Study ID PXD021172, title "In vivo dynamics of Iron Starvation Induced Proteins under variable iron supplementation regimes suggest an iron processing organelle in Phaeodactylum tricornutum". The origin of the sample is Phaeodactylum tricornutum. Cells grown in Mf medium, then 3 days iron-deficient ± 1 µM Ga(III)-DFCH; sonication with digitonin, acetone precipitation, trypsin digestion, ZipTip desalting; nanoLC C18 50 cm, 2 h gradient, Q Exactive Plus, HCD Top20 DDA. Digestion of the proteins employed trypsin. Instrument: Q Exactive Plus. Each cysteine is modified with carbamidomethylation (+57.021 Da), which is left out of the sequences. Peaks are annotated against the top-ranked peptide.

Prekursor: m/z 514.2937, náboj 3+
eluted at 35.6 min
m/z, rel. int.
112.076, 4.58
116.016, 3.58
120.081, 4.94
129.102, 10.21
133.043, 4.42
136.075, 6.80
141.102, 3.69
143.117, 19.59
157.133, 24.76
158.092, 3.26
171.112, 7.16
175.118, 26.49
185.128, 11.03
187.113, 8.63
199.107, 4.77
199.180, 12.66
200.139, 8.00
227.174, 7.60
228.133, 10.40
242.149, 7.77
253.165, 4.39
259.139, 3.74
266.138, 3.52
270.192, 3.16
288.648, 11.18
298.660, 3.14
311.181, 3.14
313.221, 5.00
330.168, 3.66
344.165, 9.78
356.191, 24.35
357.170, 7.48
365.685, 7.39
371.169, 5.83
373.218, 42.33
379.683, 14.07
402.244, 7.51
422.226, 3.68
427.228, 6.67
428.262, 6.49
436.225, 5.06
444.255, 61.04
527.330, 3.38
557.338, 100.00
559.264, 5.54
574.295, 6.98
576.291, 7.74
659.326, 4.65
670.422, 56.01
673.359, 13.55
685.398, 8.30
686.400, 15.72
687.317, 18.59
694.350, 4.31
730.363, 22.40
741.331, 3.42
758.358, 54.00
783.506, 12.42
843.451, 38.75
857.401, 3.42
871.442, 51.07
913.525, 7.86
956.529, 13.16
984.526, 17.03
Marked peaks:
557.338 → y5
444.255 → y4
670.422 → y6
758.358 → b6
871.442 → b7
373.218 → y3
843.451 → a7
175.118 → y1
157.133 → internal AL-CO
356.191 → y3-NH3
730.363 → a6
687.317 → b5
984.526 → b8
379.683 → b6(2+)
956.529 → a8
199.180 → internal LI-CO
783.506 → y7
185.128 → internal AL
344.165 → b5(2+)
187.113 → y3(2+)
227.174 → internal LI
171.112 → internal PT-CO
427.228 → y4-NH3
371.169 → b6-NH3(2+)
559.264 → b4
436.225 → b7(2+)
199.107 → internal PT
659.326 → a5
133.043 → imm C(cam)
253.165 → b2-NH3
259.139 → y2-NH3
741.331 → b6-NH3
158.092 → y1-NH3
270.192 → b2
Ranking:
1) LRECQALILAPTR: very strong, 99%
Formula: C66H117N21O19S | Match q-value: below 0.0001 | Source protein: RNA helicase (PTTT1_LOCUS44432, A0A8J9X627) | Species: Phaeodactylum tricornutum | Observed mass: 1539.859 Da | Order not fixed by the main ion series: L1-R2, E3-C4, P11-T12